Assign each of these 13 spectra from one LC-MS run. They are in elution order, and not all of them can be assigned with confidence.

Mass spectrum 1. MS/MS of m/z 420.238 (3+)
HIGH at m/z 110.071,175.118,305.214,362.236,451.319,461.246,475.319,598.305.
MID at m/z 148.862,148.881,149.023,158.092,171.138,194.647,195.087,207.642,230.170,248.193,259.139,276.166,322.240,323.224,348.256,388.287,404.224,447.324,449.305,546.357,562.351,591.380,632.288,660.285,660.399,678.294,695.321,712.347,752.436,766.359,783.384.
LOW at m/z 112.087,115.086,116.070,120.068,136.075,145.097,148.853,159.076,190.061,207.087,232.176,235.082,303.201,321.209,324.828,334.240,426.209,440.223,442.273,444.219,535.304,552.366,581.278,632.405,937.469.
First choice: [+304.2071]-GLANHGQTR with an M+1 precursor
Match probability: 99%
Peak identities: y1 175.118, y2 276.166, y3 404.224, y4 461.246, y5 598.305, y6 712.347, y7 783.384, b1 362.236, b2 475.319, b3 546.357, b4 660.399, y1-NH3 158.092, y2-NH3 259.139, y4-NH3 444.219, y5-NH3 581.278, y6-NH3 695.321, y7-NH3 766.359, y8-NH3++ 440.223, a1 334.240, a2 447.324, a4 632.405, HG internal 195.087, imm H 110.071, imm R-NH3 112.087, whole tag 305.214

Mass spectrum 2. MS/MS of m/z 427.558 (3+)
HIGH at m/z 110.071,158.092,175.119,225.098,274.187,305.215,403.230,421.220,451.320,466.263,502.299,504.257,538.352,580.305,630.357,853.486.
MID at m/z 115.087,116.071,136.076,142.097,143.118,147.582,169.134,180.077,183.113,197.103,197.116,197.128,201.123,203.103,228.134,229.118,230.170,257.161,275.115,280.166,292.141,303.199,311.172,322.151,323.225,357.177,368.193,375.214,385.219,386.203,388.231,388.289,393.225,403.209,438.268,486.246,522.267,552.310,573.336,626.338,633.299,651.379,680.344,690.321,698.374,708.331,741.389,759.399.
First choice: HSPVTEGAVEVR
Match probability: 99%
Peak identities: y1 175.119, y2 274.187, y3 403.230, y4 502.299, y5 573.336, y6 630.357, y7 759.399, b2 225.098, b3 322.151, b4 421.220, b5 522.267, b7 708.331, y1-NH3 158.092, y2-NH3 257.161, y3-H2O 385.219, y3-NH3 386.203, y7-H2O 741.389, b4-H2O 403.209, b5-H2O 504.257, b6-H2O 633.299, b7-H2O 690.321, a2 197.103, a4 393.225, PV-CO internal 169.134, VT-H2O internal 183.113, PV internal 197.128, VT internal 201.123, GAV internal 228.134, VE internal 229.118, EGAV internal 357.177, imm H 110.071

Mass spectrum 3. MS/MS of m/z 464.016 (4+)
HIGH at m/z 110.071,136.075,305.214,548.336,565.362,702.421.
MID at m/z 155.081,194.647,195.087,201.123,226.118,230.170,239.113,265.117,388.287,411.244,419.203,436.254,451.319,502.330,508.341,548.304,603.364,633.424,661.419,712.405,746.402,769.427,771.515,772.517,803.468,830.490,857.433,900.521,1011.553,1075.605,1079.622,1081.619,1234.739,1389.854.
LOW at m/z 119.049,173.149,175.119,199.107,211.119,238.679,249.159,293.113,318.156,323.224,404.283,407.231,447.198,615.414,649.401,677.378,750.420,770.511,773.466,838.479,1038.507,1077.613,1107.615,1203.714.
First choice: K[+304.2071]DLYEPTHGGK[+304.2071]
Match probability: 85%
Other contenders: [+304.2071]-KDLYEPTHGGK[+304.2071], 15%
These differ only in where the modification sits.
Peak identities (best match): y1 451.319, y2 508.341, y3 565.362, y4 702.421, y5 803.468, y6 900.521, b2 548.336, b3 661.419, y7-H2O 1011.553, a3 633.424, HG internal 195.087, PT internal 199.107, TH-CO internal 211.119, TH internal 239.113, YE-CO internal 265.117, YE internal 293.113, imm H 110.071, imm Y 136.075, whole tag 305.214

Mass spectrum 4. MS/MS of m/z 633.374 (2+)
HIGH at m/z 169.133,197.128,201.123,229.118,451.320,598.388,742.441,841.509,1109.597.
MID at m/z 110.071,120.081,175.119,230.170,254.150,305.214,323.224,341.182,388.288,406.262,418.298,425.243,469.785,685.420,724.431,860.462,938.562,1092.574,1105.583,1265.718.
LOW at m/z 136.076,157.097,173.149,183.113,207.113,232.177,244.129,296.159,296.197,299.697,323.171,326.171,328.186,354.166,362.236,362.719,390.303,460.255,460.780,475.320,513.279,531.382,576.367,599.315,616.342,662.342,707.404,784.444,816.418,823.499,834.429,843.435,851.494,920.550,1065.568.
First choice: VEVPVGSFK[+304.2071]
Match probability: 99%
Peak identities: y1 451.320, y2 598.388, y3 685.420, y4 742.441, y5 841.509, y6 938.562, y6++ 469.785, b2 229.118, b3 328.186, b4 425.243, y4-H2O 724.431, y4-H2O++ 362.719, y5-H2O 823.499, y6-H2O 920.550, y6-H2O++ 460.780, a2 201.123, VG internal 157.097, VP-CO internal 169.133, VP internal 197.128, VGS internal 244.129, PVG internal 254.150, VPV internal 296.197, EVP internal 326.171, PVGS internal 341.182, imm F 120.081, whole tag 305.214

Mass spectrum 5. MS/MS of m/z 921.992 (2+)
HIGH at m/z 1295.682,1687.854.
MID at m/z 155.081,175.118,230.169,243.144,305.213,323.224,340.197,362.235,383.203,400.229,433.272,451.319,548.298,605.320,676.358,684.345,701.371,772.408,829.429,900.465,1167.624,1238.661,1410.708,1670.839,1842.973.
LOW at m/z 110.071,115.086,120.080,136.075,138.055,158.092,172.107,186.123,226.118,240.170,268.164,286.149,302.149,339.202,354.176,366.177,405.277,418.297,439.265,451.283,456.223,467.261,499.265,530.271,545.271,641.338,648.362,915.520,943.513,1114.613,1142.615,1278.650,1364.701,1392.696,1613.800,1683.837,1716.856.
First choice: [+304.2071]-GAN[+0.9840]GAPGIAGAPGFPGAR
Match probability: 99%
Peak identities: y1 175.118, y4 400.229, y7 701.371, y8 772.408, y9 829.429, y10 900.465, y13 1167.624, y14 1238.661, y15 1295.682, y16 1410.708, b1 362.235, b2 433.272, b3 548.298, b4 605.320, b5 676.358, b8 943.513, b11 1142.615, y1-NH3 158.092, y3-NH3 286.149, y4-NH3 383.203, y5-NH3 530.271, y7-NH3 684.345, y15-NH3 1278.650, a2 405.277, a5 648.362, a8 915.520, a11 1114.613, prec 1842.973, PG internal 155.081, GAP internal 226.118, PGI internal 268.164, PGF internal 302.149, APGI internal 339.202, PGFPG internal 456.223, PGIAGA internal 467.261, imm F 120.080, whole tag 305.213

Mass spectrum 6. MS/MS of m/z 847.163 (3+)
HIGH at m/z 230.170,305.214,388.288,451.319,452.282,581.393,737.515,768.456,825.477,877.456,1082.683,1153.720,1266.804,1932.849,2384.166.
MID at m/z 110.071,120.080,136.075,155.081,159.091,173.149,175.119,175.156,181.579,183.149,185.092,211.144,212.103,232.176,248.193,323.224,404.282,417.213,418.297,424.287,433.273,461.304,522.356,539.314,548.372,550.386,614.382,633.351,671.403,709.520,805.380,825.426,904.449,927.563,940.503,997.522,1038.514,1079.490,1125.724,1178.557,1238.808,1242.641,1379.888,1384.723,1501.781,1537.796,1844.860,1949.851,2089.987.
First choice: [+304.2071]-K[+304.2071]PFTAILYGN[+0.9840]GPGYK[+304.2071]
Match probability: 90%
Peak identities: y1 451.319, y2 614.382, y3 671.403, y4 768.456, y5 825.477, y6 940.503, y7 997.522, b1 737.515, b4 1082.683, b5 1153.720, b6 1266.804, b7 1379.888, a1 709.520, a5 1125.724, a6 1238.808, GPG internal 212.103, PFTA internal 417.213, imm F 120.080, imm Y 136.075, whole tag 305.214

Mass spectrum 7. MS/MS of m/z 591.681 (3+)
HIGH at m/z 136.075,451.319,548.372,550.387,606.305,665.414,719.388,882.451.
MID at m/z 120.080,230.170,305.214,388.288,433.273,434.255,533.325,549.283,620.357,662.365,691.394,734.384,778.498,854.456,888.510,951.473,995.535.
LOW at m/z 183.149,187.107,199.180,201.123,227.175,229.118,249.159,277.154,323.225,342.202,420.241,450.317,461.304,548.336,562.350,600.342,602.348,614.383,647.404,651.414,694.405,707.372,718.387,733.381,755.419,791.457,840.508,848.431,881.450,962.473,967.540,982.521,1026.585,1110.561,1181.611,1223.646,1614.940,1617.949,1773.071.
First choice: [+304.2071]-EN[+0.9840]GIYLIDVK[+304.2071]
Match probability: 99%
Peak identities: y1 451.319, y2 550.387, y3 665.414, y4 778.498, b1 434.255, b2 549.283, b3 606.305, b4 719.388, b5 882.451, b6 995.535, b8 1223.646, y3-H2O 647.404, a4 691.394, a5 854.456, a6 967.540, LI-CO internal 199.180, ID-CO internal 201.123, LI internal 227.175, ID internal 229.118, IY-CO internal 249.159, IY internal 277.154, LID internal 342.202, imm Y 136.075, whole tag 305.214

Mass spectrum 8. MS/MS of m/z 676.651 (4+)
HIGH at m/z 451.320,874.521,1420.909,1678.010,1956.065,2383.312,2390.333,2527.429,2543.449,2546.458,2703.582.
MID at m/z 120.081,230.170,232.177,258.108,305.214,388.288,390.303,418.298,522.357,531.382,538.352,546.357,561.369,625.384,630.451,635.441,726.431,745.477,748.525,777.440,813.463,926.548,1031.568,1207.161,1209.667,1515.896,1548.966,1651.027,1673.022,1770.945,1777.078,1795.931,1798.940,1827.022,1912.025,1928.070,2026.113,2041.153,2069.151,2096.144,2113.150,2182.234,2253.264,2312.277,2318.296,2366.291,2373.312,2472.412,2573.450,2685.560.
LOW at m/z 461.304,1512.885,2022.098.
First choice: [+304.2071]-LQQLEDK[+304.2071]LNNELLAK[+304.2071] with a sodium ion in place of a proton (+21.982 Da) (unlocalised)
Match probability: 90%
Peak identities: y1 451.320, y2 522.357, y3 635.441, y4 748.525, y9 1673.022, b1 418.298, b2 546.357, b6 1031.568, b11 1956.065, b12 2069.151, b13 2182.234, b14 2253.264, a1 390.303, a11 1928.070, a12 2041.153, prec 2703.582, whole tag 305.214

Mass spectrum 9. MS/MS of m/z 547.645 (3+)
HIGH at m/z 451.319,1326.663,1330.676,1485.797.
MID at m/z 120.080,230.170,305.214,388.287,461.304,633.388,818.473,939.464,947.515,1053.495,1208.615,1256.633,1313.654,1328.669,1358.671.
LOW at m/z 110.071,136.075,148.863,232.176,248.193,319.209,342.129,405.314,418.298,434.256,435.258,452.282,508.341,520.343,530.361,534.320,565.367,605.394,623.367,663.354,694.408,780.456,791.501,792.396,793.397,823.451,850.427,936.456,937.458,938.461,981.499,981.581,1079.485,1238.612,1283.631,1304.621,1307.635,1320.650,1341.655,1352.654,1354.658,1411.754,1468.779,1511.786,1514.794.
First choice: not identified

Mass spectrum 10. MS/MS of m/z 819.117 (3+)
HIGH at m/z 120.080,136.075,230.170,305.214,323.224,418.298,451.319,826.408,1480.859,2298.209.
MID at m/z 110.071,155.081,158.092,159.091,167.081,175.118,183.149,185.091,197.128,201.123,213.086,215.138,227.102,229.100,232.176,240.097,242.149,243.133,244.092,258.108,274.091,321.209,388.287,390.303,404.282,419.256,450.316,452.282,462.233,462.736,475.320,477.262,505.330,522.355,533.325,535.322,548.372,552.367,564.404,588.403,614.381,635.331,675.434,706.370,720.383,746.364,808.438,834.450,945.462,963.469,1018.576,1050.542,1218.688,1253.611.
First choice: [+304.2071]-IGLSVSEVISGYEIAC[+57.0215]K[+304.2071], carrying a sodium ion in place of a proton (+21.982 Da) at an undetermined site
Match probability: 40%
Other contenders: anything else, 60%
Peak identities: y1 451.319, y8 1253.611, b1 418.298, b2 475.320, b3 588.403, b4 675.434, a1 390.303, imm Y 136.075, whole tag 305.214

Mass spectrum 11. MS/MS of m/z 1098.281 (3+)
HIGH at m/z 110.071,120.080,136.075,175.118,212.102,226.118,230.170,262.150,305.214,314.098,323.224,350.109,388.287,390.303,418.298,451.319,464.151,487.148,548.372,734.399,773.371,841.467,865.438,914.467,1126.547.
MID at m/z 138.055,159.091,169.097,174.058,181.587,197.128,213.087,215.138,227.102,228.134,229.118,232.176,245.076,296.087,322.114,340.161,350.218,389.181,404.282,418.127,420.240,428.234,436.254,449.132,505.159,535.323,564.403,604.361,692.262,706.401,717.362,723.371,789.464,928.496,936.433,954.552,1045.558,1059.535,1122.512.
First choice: [+304.2071]-LLEELGAGLIQQYK[+304.2071]PDSNIAPEQR with an M+2 precursor
Match probability: 55%
Other contenders: anything else, 45%
Peak identities: y1 175.118, y8 914.467, y10 1126.547, b1 418.298, b4 789.464, a1 390.303, imm Y 136.075, whole tag 305.214

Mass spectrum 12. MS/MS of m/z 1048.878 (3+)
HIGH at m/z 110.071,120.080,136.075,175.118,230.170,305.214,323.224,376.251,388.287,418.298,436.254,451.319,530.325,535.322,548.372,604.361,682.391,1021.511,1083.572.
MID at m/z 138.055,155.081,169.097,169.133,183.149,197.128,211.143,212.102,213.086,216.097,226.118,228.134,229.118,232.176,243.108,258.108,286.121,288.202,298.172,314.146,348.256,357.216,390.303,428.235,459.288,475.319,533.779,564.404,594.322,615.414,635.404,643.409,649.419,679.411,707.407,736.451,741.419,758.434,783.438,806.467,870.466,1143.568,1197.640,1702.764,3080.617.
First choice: [+304.2071]-AM[+15.9949]ALPSSGEGLAFFTFPNIDSPTK[+304.2071] with a sodium ion in place of a proton (+21.982 Da) (unlocalised)
Match probability: 35%
Other contenders: anything else, 65%
Peak identities: y1 451.319, y3 649.419, y4 736.451, y8 1197.640, b1 376.251, b3 594.322, b4 707.407, b2-CH4SO 459.288, b3-CH4SO 530.325, b4-CH4SO 643.409, a1 348.256, a4 679.411, imm F 120.080, whole tag 305.214

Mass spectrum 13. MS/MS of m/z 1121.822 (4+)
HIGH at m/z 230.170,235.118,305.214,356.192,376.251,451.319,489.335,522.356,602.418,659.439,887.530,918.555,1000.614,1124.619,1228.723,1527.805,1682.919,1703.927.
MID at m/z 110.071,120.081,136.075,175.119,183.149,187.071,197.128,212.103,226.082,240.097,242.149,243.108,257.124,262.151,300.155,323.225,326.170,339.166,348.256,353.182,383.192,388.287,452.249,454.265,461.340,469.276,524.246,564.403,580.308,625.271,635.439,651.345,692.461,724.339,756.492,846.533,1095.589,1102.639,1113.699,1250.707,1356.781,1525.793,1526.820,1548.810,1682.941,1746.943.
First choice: QNLLQAAGNVGQASGELLQQIGESDTDPHFQDVLM[+15.9949]QLAK[+304.2071]
Match probability: 50%
Other contenders: QNLLQAAGNVGQASGELLQQIGESDTDP[+15.9949]HFQDVLMQLAK[+304.2071], 5%; anything else, 45%
These differ only in where the modification sits.
Peak identities (best match): y1 451.319, y2 522.356, y3 635.439, y12 1746.943, b2 243.108, b3 356.192, b4 469.276, y5-CH4SO 846.533, y12-CH4SO 1682.941, b2-NH3 226.082, b3-NH3 339.166, b4-NH3 452.249, b5-NH3 580.308, b6-NH3 651.345, GQA internal 257.124, GEL internal 300.155, PHFQD internal 625.271, PHFQDV internal 724.339, imm H 110.071, imm F 120.081, whole tag 305.214

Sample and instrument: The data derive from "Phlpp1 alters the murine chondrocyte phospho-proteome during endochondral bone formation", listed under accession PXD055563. The sample material stems from Mus musculus. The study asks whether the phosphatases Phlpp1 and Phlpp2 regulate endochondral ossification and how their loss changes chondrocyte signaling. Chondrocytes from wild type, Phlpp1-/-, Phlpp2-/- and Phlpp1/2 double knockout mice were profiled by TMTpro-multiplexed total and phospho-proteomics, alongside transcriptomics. Protease used: trypsin. Run on Orbitrap Fusion Lumos.